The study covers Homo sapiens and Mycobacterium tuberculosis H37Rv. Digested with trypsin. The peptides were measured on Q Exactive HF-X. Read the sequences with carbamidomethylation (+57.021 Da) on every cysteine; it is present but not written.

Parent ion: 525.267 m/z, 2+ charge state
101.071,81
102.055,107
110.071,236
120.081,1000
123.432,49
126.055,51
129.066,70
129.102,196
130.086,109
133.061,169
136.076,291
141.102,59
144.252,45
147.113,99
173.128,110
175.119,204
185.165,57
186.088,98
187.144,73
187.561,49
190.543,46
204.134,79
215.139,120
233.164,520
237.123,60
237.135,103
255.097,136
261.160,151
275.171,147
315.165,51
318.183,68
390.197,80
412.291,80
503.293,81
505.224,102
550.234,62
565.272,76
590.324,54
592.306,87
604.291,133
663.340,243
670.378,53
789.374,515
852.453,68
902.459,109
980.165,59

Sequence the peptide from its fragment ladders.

In neutral form, the 2+ precursor at m/z 525.267 has a mass of 1048.519 Da.

y ladder, starting at 19.018 for water plus a proton, read from the C-terminus:
y1 147.113: +128.095 = K
y2 204.134: +57.021 = G
y3 275.171: +71.037 = A
y4 390.197: +115.026 = D
y5 505.224: +115.027 = D
y6 604.291: +99.067 = V
y8 789.374: +185.083 = maybe A + N, or G + Q; order not shown
y9 902.459: +113.085 = L/I
From the final y ion to the whole peptide (MH+): 147.07 = F

Starting from a proton (1.007), the b series reads from the N-terminus:
b2 261.160: +260.153 = maybe F + L/I; order not shown
b3 318.183: +57.023 = G

Given the precursor mass, the b ion at 318.183 and the y ion at 604.291 break bonds that are 128.06 apart: Q

Assigned peptide FLGQVDDAGK, theoretical mass 1048.519 Da. The steps do not tell L from I, so the letters chosen there are not shown by the ladders.

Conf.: almost certain, 99%
Peak assignments:
147.11: y1
204.13: y2
275.17: y3
390.20: y4
505.22: y5
604.29: y6
789.37: y8
902.46: y9
261.16: b2
318.18: b3
129.10: y1-H2O
130.09: y1-NH3
233.16: a2
129.07: int. AG
186.09: int. GQ
101.07: imm. Q
120.08: imm. F